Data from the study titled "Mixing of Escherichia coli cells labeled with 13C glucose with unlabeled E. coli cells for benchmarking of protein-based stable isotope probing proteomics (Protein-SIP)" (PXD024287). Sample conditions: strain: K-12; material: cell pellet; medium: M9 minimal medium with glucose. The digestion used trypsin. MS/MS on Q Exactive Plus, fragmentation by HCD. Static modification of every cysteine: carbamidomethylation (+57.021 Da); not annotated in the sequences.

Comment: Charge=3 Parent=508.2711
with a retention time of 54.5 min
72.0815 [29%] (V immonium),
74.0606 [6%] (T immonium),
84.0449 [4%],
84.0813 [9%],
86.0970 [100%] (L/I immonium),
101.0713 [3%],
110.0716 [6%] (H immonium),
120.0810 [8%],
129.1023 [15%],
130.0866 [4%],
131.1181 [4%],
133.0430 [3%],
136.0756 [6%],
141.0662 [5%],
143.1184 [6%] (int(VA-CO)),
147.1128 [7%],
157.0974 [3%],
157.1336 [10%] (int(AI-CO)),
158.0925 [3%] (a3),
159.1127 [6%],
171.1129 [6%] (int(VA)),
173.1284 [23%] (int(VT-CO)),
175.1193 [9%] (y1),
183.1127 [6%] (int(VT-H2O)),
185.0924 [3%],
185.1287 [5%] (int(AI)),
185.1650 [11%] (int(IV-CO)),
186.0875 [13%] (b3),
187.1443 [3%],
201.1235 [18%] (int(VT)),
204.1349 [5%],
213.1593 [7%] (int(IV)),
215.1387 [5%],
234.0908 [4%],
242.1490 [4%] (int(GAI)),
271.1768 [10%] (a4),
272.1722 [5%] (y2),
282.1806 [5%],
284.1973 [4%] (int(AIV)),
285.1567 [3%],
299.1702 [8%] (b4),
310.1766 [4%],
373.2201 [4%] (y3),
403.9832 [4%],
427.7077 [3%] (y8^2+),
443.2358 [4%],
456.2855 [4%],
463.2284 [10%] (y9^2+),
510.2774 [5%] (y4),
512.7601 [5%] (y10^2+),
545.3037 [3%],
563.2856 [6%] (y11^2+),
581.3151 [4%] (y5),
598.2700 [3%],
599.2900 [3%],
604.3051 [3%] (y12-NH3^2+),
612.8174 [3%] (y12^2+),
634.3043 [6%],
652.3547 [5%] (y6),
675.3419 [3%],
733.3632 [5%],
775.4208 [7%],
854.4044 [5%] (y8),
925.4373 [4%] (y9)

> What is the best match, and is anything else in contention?
GGAIVTVASDAAHTPR - 99%

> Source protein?
2,3-dihydro-2,3-dihydroxybenzoate dehydrogenase (entA, P15047), residues 123 to 138.